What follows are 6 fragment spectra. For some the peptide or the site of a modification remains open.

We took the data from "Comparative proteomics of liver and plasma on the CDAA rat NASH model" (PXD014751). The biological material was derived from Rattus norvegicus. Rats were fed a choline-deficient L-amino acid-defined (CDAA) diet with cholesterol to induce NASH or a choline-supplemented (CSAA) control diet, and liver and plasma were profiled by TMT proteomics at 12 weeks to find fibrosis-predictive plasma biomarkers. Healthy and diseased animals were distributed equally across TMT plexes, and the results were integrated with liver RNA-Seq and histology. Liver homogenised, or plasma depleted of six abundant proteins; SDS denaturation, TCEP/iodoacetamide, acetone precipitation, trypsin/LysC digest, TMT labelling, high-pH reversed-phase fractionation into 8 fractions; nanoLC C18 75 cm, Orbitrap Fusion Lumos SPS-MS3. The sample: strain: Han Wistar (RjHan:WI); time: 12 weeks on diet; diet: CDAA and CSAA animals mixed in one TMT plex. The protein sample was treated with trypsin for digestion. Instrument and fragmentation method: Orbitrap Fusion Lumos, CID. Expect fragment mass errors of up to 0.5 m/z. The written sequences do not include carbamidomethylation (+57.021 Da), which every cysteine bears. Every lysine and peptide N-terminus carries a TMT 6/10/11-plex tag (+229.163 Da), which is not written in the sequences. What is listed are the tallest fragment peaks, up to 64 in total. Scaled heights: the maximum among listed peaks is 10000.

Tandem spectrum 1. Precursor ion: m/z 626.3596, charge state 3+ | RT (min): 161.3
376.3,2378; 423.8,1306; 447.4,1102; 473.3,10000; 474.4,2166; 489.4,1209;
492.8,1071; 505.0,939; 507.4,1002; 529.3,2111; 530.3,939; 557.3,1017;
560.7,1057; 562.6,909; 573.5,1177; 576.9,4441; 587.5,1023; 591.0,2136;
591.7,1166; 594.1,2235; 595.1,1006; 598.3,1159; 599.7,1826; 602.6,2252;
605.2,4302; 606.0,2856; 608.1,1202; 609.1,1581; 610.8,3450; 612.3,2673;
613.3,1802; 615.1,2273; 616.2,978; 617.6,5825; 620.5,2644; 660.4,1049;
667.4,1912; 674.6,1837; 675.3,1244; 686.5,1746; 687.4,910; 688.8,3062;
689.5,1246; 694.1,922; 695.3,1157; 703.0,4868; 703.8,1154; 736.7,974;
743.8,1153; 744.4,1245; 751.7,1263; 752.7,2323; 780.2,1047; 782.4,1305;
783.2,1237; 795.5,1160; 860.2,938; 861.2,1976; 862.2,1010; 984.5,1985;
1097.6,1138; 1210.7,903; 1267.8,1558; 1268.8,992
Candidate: WLPQN[Deamidated]DLLGHPK - 40%; WLPQN[Deamidated]DILGHPK - 40%; WIPQN[Deamidated]DLLGHPK - 10%
Measured neutral mass: 1876.057 Da
Ions assigned, taking the likeliest candidate:
376.3,2378 = y(1); 423.8,1306 = ?; 447.4,1102 = y(6)^2; 473.3,10000 = y(2); 474.4,2166 = y(2) 13C; 489.4,1209 = ?;
492.8,1071 = b(6)^2; 505.0,939 = y(7)^2; 507.4,1002 = ?; 529.3,2111 = b(2); 530.3,939 = b(2) 13C; 557.3,1017 = ?;
560.7,1057 = ?; 562.6,909 = y(8)^2; 573.5,1177 = ?; 576.9,4441 = ?; 587.5,1023 = ?; 591.0,2136 = ?;
591.7,1166 = ?; 594.1,2235 = ?; 595.1,1006 = ?; 598.3,1159 = ?; 599.7,1826 = ?; 602.6,2252 = ?;
605.2,4302 = ?; 606.0,2856 = ?; 608.1,1202 = ?; 609.1,1581 = ?; 610.8,3450 = ?; 612.3,2673 = ?;
613.3,1802 = ?; 615.1,2273 = ?; 616.2,978 = ?; 617.6,5825 = ?; 620.5,2644 = prec-H2O^3; 660.4,1049 = ?;
667.4,1912 = y(4); 674.6,1837 = ?; 675.3,1244 = ?; 686.5,1746 = ?; 687.4,910 = ?; 688.8,3062 = ?;
689.5,1246 = ?; 694.1,922 = ?; 695.3,1157 = ?; 703.0,4868 = b(10)^2; 703.8,1154 = ?; 736.7,974 = ?;
743.8,1153 = ?; 744.4,1245 = ?; 751.7,1263 = b(11)^2; 752.7,2323 = ?; 780.2,1047 = ?; 782.4,1305 = ?;
783.2,1237 = ?; 795.5,1160 = ?; 860.2,938 = ?; 861.2,1976 = ?; 862.2,1010 = ?; 984.5,1985 = b(6);
1097.6,1138 = b(7); 1210.7,903 = b(8); 1267.8,1558 = b(9); 1268.8,992 = b(9) 13C

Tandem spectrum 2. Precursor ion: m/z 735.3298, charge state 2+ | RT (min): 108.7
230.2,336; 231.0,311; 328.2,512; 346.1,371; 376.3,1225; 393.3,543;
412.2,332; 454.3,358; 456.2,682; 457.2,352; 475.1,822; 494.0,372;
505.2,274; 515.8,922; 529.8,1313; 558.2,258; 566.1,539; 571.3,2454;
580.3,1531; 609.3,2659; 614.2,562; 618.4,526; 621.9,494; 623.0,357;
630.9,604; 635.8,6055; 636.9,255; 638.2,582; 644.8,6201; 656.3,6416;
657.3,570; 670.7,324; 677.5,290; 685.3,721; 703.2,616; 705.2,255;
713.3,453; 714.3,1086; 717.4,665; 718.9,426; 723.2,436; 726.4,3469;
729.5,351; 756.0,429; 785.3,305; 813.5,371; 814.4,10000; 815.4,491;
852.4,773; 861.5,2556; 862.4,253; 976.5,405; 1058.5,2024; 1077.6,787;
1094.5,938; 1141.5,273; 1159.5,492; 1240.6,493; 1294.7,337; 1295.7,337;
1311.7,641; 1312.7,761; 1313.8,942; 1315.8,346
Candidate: SHCAEPFTEY - 99%
Measured neutral mass: 1468.645 Da
Ions assigned:
230.2,336 = ?; 231.0,311 = ?; 328.2,512 = ?; 346.1,371 = ?; 376.3,1225 = ?; 393.3,543 = ?;
412.2,332 = y(3); 454.3,358 = b(2); 456.2,682 = ?; 457.2,352 = ?; 475.1,822 = ?; 494.0,372 = ?;
505.2,274 = ?; 515.8,922 = ?; 529.8,1313 = b(7)^2; 558.2,258 = ?; 566.1,539 = ?; 571.3,2454 = b(8)-H2O^2;
580.3,1531 = b(8)^2; 609.3,2659 = ?; 614.2,562 = b(3); 618.4,526 = ?; 621.9,494 = ?; 623.0,357 = ?;
630.9,604 = ?; 635.8,6055 = b(9)-H2O^2; 636.9,255 = ?; 638.2,582 = y(5)-H2O; 644.8,6201 = b(9)^2; 656.3,6416 = y(5);
657.3,570 = ?; 670.7,324 = ?; 677.5,290 = ?; 685.3,721 = b(4); 703.2,616 = ?; 705.2,255 = ?;
713.3,453 = ?; 714.3,1086 = ?; 717.4,665 = ?; 718.9,426 = ?; 723.2,436 = ?; 726.4,3469 = prec-H2O^2;
729.5,351 = ?; 756.0,429 = ?; 785.3,305 = y(6); 813.5,371 = ?; 814.4,10000 = b(5); 815.4,491 = b(5) 13C;
852.4,773 = ?; 861.5,2556 = ?; 862.4,253 = ?; 976.5,405 = ?; 1058.5,2024 = b(7); 1077.6,787 = ?;
1094.5,938 = ?; 1141.5,273 = b(8)-H2O; 1159.5,492 = b(8); 1240.6,493 = ?; 1294.7,337 = ?; 1295.7,337 = ?;
1311.7,641 = ?; 1312.7,761 = ?; 1313.8,942 = ?; 1315.8,346 = ?

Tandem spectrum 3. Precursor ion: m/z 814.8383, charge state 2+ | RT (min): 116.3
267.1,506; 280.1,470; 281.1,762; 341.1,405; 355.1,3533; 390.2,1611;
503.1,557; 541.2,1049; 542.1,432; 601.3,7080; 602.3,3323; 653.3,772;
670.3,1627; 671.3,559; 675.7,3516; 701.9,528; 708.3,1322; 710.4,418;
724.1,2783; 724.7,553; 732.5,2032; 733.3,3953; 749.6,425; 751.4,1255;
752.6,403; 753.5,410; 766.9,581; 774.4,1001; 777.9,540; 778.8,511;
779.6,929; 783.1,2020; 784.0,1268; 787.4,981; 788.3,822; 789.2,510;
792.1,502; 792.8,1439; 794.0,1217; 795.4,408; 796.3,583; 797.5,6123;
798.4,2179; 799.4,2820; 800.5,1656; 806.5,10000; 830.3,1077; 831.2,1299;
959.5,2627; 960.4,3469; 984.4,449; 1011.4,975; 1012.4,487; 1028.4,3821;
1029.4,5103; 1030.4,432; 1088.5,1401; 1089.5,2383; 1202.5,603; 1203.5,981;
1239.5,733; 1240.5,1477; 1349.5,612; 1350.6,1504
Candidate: CPNPTCENM[Oxidation]NF - 99%
Measured neutral mass: 1627.662 Da
Ions assigned:
267.1,506 = ?; 280.1,470 = y(2); 281.1,762 = ?; 341.1,405 = ?; 355.1,3533 = ?; 390.2,1611 = b(1);
503.1,557 = ?; 541.2,1049 = y(4); 542.1,432 = y(4) 13C; 601.3,7080 = b(3); 602.3,3323 = b(3) 13C; 653.3,772 = y(5)-NH3;
670.3,1627 = y(5) or a(4); 671.3,559 = ?; 675.7,3516 = ?; 701.9,528 = ?; 708.3,1322 = ?; 710.4,418 = ?;
724.1,2783 = ?; 724.7,553 = ?; 732.5,2032 = ?; 733.3,3953 = ?; 749.6,425 = ?; 751.4,1255 = ?;
752.6,403 = ?; 753.5,410 = ?; 766.9,581 = ?; 774.4,1001 = ?; 777.9,540 = ?; 778.8,511 = ?;
779.6,929 = ?; 783.1,2020 = ?; 784.0,1268 = ?; 787.4,981 = ?; 788.3,822 = ?; 789.2,510 = ?;
792.1,502 = ?; 792.8,1439 = ?; 794.0,1217 = ?; 795.4,408 = ?; 796.3,583 = ?; 797.5,6123 = ?;
798.4,2179 = ?; 799.4,2820 = b(5); 800.5,1656 = b(5) 13C; 806.5,10000 = ?; 830.3,1077 = y(6); 831.2,1299 = ?;
959.5,2627 = b(6); 960.4,3469 = ?; 984.4,449 = ?; 1011.4,975 = y(8)-NH3; 1012.4,487 = y(8)-NH3 13C; 1028.4,3821 = y(8);
1029.4,5103 = ?; 1030.4,432 = ?; 1088.5,1401 = b(7); 1089.5,2383 = ?; 1202.5,603 = b(8); 1203.5,981 = ?;
1239.5,733 = y(10); 1240.5,1477 = ?; 1349.5,612 = b(9); 1350.6,1504 = ?

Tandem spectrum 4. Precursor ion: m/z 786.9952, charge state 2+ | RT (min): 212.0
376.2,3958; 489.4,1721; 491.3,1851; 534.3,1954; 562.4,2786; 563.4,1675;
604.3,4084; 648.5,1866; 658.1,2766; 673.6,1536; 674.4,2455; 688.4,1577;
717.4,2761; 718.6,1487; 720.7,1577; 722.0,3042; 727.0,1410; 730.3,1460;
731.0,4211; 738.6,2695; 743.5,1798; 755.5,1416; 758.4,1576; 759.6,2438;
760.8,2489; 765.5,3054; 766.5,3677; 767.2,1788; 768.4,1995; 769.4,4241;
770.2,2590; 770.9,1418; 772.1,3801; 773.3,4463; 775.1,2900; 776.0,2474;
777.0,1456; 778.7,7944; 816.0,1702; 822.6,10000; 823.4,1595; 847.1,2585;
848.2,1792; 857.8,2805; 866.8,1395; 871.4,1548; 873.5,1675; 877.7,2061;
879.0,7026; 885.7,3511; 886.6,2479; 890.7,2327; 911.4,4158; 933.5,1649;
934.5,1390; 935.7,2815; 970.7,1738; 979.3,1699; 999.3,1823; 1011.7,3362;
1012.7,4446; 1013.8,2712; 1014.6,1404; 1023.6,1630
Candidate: ANFPLLQALK - 95%
Measured neutral mass: 1571.976 Da
Ions assigned:
376.2,3958 = y(1); 489.4,1721 = y(2); 491.3,1851 = ?; 534.3,1954 = a(3); 562.4,2786 = b(3); 563.4,1675 = ?;
604.3,4084 = ?; 648.5,1866 = ?; 658.1,2766 = ?; 673.6,1536 = ?; 674.4,2455 = ?; 688.4,1577 = y(4);
717.4,2761 = ?; 718.6,1487 = ?; 720.7,1577 = ?; 722.0,3042 = ?; 727.0,1410 = ?; 730.3,1460 = ?;
731.0,4211 = ?; 738.6,2695 = ?; 743.5,1798 = ?; 755.5,1416 = b(5)-NH3; 758.4,1576 = ?; 759.6,2438 = ?;
760.8,2489 = ?; 765.5,3054 = ?; 766.5,3677 = ?; 767.2,1788 = ?; 768.4,1995 = ?; 769.4,4241 = ?;
770.2,2590 = ?; 770.9,1418 = ?; 772.1,3801 = ?; 773.3,4463 = ?; 775.1,2900 = ?; 776.0,2474 = ?;
777.0,1456 = ?; 778.7,7944 = ?; 816.0,1702 = ?; 822.6,10000 = ?; 823.4,1595 = ?; 847.1,2585 = ?;
848.2,1792 = ?; 857.8,2805 = ?; 866.8,1395 = ?; 871.4,1548 = ?; 873.5,1675 = ?; 877.7,2061 = ?;
879.0,7026 = ?; 885.7,3511 = b(6); 886.6,2479 = b(6) 13C; 890.7,2327 = ?; 911.4,4158 = ?; 933.5,1649 = ?;
934.5,1390 = ?; 935.7,2815 = ?; 970.7,1738 = ?; 979.3,1699 = ?; 999.3,1823 = ?; 1011.7,3362 = y(7);
1012.7,4446 = ?; 1013.8,2712 = ?; 1014.6,1404 = ?; 1023.6,1630 = ?

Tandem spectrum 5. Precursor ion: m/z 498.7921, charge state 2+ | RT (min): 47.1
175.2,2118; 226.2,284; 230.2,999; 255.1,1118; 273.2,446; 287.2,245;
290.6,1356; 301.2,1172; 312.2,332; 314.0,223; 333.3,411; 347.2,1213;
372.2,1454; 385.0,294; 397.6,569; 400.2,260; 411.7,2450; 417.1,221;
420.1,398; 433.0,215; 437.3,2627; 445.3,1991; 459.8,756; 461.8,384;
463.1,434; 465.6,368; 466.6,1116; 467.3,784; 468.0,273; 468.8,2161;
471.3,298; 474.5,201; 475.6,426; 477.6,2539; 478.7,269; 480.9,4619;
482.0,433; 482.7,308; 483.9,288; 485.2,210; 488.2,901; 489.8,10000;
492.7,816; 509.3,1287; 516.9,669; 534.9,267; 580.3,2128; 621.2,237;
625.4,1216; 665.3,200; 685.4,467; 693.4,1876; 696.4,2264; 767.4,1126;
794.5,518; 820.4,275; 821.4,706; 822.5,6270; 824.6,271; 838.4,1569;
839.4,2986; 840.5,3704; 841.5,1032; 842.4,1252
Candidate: AAHALER - 99%
Measured neutral mass: 995.570 Da
Ions assigned:
175.2,2118 = y(1); 226.2,284 = ?; 230.2,999 = ?; 255.1,1118 = ?; 273.2,446 = a(1); 287.2,245 = y(2)-NH3;
290.6,1356 = b(4)^2; 301.2,1172 = b(1); 312.2,332 = ?; 314.0,223 = ?; 333.3,411 = ?; 347.2,1213 = b(5)^2;
372.2,1454 = b(2); 385.0,294 = ?; 397.6,569 = ?; 400.2,260 = y(3)-NH3; 411.7,2450 = b(6)^2; 417.1,221 = y(3);
420.1,398 = ?; 433.0,215 = ?; 437.3,2627 = ?; 445.3,1991 = ?; 459.8,756 = ?; 461.8,384 = ?;
463.1,434 = ?; 465.6,368 = ?; 466.6,1116 = ?; 467.3,784 = ?; 468.0,273 = ?; 468.8,2161 = ?;
471.3,298 = y(4)-NH3; 474.5,201 = ?; 475.6,426 = ?; 477.6,2539 = ?; 478.7,269 = ?; 480.9,4619 = ?;
482.0,433 = ?; 482.7,308 = ?; 483.9,288 = ?; 485.2,210 = ?; 488.2,901 = y(4); 489.8,10000 = prec-H2O^2;
492.7,816 = ?; 509.3,1287 = b(3); 516.9,669 = ?; 534.9,267 = ?; 580.3,2128 = b(4); 621.2,237 = ?;
625.4,1216 = y(5); 665.3,200 = ?; 685.4,467 = ?; 693.4,1876 = b(5); 696.4,2264 = y(6); 767.4,1126 = ?;
794.5,518 = a(6); 820.4,275 = ?; 821.4,706 = ?; 822.5,6270 = b(6); 824.6,271 = ?; 838.4,1569 = ?;
839.4,2986 = ?; 840.5,3704 = ?; 841.5,1032 = ?; 842.4,1252 = ?

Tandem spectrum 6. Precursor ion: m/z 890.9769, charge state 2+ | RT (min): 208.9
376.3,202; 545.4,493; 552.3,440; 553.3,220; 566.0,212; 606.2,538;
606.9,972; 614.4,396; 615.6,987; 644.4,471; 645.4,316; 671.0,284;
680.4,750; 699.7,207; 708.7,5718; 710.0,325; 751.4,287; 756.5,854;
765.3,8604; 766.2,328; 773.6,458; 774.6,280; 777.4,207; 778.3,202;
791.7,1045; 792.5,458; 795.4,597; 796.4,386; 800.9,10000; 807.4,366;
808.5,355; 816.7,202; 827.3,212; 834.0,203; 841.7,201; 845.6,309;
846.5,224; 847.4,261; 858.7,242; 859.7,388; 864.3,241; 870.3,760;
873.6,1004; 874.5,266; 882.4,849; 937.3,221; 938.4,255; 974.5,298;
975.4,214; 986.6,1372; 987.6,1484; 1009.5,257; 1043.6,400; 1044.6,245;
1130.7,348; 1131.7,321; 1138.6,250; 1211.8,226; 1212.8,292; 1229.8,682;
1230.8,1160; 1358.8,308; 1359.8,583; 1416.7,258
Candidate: TTIVENVGSVEGLAY - 90%
Measured neutral mass: 1779.939 Da
Ions assigned:
376.3,202 = ?; 545.4,493 = b(3); 552.3,440 = y(5); 553.3,220 = ?; 566.0,212 = ?; 606.2,538 = ?;
606.9,972 = ?; 614.4,396 = ?; 615.6,987 = ?; 644.4,471 = b(4); 645.4,316 = ?; 671.0,284 = ?;
680.4,750 = ?; 699.7,207 = ?; 708.7,5718 = ?; 710.0,325 = ?; 751.4,287 = ?; 756.5,854 = ?;
765.3,8604 = ?; 766.2,328 = ?; 773.6,458 = b(5); 774.6,280 = b(5) 13C; 777.4,207 = y(8)-H2O; 778.3,202 = ?;
791.7,1045 = ?; 792.5,458 = ?; 795.4,597 = y(8); 796.4,386 = y(8) 13C; 800.9,10000 = ?; 807.4,366 = ?;
808.5,355 = ?; 816.7,202 = ?; 827.3,212 = ?; 834.0,203 = ?; 841.7,201 = ?; 845.6,309 = ?;
846.5,224 = ?; 847.4,261 = ?; 858.7,242 = ?; 859.7,388 = ?; 864.3,241 = ?; 870.3,760 = ?;
873.6,1004 = ?; 874.5,266 = ?; 882.4,849 = ?; 937.3,221 = ?; 938.4,255 = ?; 974.5,298 = ?;
975.4,214 = ?; 986.6,1372 = b(7); 987.6,1484 = ?; 1009.5,257 = ?; 1043.6,400 = b(8); 1044.6,245 = b(8) 13C;
1130.7,348 = b(9); 1131.7,321 = ?; 1138.6,250 = ?; 1211.8,226 = b(10)-H2O; 1212.8,292 = b(10)-NH3; 1229.8,682 = b(10);
1230.8,1160 = ?; 1358.8,308 = b(11); 1359.8,583 = ?; 1416.7,258 = ?